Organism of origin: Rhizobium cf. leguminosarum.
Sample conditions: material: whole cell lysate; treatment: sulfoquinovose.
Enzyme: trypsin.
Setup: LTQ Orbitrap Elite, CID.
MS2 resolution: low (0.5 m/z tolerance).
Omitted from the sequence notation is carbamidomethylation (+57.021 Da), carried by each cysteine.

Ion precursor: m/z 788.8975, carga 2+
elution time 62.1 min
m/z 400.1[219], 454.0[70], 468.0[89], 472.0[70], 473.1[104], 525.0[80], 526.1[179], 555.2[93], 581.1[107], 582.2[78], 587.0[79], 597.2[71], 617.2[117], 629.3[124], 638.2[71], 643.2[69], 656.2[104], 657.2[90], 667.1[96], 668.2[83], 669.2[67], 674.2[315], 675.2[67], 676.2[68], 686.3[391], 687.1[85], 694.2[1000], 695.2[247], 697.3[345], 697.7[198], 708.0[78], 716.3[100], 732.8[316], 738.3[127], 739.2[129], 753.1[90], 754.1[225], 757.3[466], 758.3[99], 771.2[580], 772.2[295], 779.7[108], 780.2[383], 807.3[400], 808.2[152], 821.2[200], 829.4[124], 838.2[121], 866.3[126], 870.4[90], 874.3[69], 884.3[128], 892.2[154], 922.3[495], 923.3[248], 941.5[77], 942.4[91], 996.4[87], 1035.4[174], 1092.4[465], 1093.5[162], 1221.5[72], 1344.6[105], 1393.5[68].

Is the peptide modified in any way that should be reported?
Negative.

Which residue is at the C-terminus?
Lysine, i.e. K.

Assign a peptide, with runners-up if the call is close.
{"LANGEGLDLPAYESK": "very high"}

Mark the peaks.
468.0,b5-NH3+
525.0,b6-NH3+
526.1,y4+
597.2,y5+
638.2,b7-NH3+
676.2,y6-H2O+
694.2,y6+
695.2,y6+ isotope
697.3,y13++
732.8,y14++
753.1,b8-NH3+
780.2,precursor-H2O++
807.3,y7+
808.2,y7+ isotope
866.3,b9-NH3+
922.3,y8+
923.3,y8+ isotope
1035.4,y9+
1092.4,y10+
1093.5,y10+ isotope
1221.5,y11+